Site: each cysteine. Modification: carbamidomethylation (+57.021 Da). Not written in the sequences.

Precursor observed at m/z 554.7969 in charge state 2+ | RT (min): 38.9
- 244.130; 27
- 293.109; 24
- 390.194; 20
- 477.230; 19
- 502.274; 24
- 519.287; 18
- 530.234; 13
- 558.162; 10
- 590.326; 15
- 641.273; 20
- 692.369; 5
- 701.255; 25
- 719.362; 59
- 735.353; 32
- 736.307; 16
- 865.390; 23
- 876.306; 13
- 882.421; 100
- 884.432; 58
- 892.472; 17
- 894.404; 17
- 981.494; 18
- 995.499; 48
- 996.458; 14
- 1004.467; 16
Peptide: ILYEISENK, 0.99
PTMs: none; Calculated mass: 1107.5812 Da; Precursor error: -1.8 ppm; Explained intensity: 51%; From protein: GCN5-related N-acetyltransferase (Fjoh_2015, A5FIB9); Residues: 38-46; Stretches of unproven order: E7-K9
Fragment ions: y2-NH3 = 244.130, y3 = 390.194, y4 = 477.230, b4 = 519.287, y5 = 590.326, y6 = 719.362, y7-NH3 = 865.390, y7 = 882.421, y8 = 995.499

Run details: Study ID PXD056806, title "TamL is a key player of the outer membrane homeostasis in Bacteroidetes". Sampled organism(s): Flavobacterium johnsoniae. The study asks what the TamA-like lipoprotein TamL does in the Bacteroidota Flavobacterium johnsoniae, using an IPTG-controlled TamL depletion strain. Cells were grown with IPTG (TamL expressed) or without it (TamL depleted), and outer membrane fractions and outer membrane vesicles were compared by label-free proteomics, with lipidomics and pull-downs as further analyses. Experimental condition: medium: CYE medium. Protease: trypsin. MS/MS acquired on timsTOF Pro.